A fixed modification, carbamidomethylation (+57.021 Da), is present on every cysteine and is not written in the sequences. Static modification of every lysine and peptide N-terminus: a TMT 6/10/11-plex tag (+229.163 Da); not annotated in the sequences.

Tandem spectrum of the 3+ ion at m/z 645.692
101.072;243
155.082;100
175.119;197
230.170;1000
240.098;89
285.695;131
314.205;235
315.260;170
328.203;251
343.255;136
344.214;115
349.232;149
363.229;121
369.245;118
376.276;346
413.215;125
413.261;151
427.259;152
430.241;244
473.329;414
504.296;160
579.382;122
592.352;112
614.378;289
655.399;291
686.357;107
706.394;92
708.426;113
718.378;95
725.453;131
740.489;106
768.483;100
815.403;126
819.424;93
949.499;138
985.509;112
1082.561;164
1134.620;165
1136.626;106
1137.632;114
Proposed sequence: RPLEQPGLEQQPSAR
How sure: secure
Also possible: none found
PTMs: only the fixed ones; Monoisotopic mass: 1934.0537 Da; Protein match: Vinexin (Sorbs3, Q9R1Z8); Protein positions: 366-380; Residues the ladder does not order: R1-E4, P12-A14
Interpreted peaks: [(175.119, "y1"), (430.241, "y4"), (686.357, "y6"), (815.403, "y7"), (985.509, "y9"), (1082.561, "y10"), (725.453, "b4"), (363.229, "b4^2"), (427.259, "b5^2"), (504.296, "b7^2"), (413.215, "y4-NH3"), (579.382, "b3-NH3"), (708.426, "b4-NH3"), (101.072, "imm. Q"), (230.170, "cleaved tag")]

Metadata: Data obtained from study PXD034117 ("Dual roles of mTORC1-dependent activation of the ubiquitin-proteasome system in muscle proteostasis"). The analysed material came from Mus musculus. Recorded for this sample: material: skeletal muscle. Digest: trypsin. Mass spectrometer: Q Exactive HF.